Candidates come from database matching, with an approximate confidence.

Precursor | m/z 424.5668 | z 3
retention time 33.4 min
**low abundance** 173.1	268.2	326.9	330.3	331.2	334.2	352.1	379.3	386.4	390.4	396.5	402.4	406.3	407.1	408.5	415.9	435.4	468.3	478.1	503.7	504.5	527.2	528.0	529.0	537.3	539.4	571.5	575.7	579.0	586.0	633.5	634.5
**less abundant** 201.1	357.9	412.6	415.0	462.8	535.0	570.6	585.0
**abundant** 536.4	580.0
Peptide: LSFSGQIAHGVR
Conf.: 0.99
Chemical formula: C56H90N18O16
Theoretical neutral mass: 1270.6782 Da
Error: +0.3 ppm
Intensity explained: 55%
Cleavages seen: 2 of 11
Observed mass: 1270.679 Da
Peak identities:
173.1,a2
201.1,b2
330.3,b3-H2O
357.9,y10+++
536.4,y10++
580.0,y11++

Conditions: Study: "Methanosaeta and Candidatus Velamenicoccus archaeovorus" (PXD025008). Experimental condition: run type: fraction series; organism: Methanosaeta and Candidatus Velamenicoccus archaeovorus (enrichment culture); material: cells; medium: methanogenic medium with limonene as carbon source; extract: 10 000 S pellet (10kS cells); fraction: gel slice 01. The protease here was trypsin. The measurements used LTQ Orbitrap Velos as the mass spectrometer and CID for fragmentation. Fragment m/z values are accurate only to about 0.5.